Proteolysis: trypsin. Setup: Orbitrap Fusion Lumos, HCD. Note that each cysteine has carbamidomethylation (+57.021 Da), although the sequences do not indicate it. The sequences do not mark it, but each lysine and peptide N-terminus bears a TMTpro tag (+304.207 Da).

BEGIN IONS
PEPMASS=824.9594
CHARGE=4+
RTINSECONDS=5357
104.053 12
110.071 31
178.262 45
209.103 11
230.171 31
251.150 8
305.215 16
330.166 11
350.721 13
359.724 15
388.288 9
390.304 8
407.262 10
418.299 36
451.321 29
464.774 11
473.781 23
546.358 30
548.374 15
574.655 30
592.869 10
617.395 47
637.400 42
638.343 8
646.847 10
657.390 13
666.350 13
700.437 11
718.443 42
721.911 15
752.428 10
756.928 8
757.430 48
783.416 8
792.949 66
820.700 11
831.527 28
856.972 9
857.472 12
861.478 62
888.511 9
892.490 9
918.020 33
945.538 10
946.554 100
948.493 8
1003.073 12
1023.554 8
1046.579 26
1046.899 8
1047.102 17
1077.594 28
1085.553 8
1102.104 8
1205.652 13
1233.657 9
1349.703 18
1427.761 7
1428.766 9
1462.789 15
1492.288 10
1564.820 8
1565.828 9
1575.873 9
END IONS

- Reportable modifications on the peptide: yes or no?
  No, none.

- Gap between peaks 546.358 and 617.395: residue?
  gap=71.037; residue=alanine (A); residue mass=71.037

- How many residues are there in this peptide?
  A total of 21 residues.

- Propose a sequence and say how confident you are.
  LQATLDMQSGIIHAAEEKDWK, probability 99%

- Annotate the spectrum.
  451.321: y1
637.400: y2
752.428: y3
592.869: y4^2+
657.390: y5^2+
721.911: y6^2+
757.430: y7^2+
792.949: y8^2+
861.478: y9^2+
574.655: y9^3+
918.020: y10^2+
1003.073: y12^2+
1233.657: y16^2+
418.299: b1
546.358: b2
617.395: b3
718.443: b4
831.527: b5
946.554: b6
1077.594: b7
1205.652: b8
1349.703: b10
1462.789: b11
1575.873: b12
856.972: b13^2+
892.490: b14^2+
1102.104: y14-17^2+
700.437: b4-18
390.304: a1
820.700: parent-17^4+
209.103: internal HA
251.150: internal IH
330.166: internal TLD
104.053: immonium M
110.071: immonium H
305.215: cleaved tag
857.472: b13^2+ 13C

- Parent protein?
  26S proteasome non-ATPase regulatory subunit 11 (Psmd11, Q8BG32), residues 206 to 226.

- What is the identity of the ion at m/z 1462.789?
  The annotation at m/z 1462.789 is b11, which stands for the first 11 residues (LQATLDMQSGI), charge 1+.

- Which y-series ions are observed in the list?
  y1, y2, y3, y4, y5, y6, y7, y8, y9, y10, y12 and y16.

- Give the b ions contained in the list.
  b1, b2, b3, b4, b5, b6, b7, b8, b10, b11, b12, b13 and b14.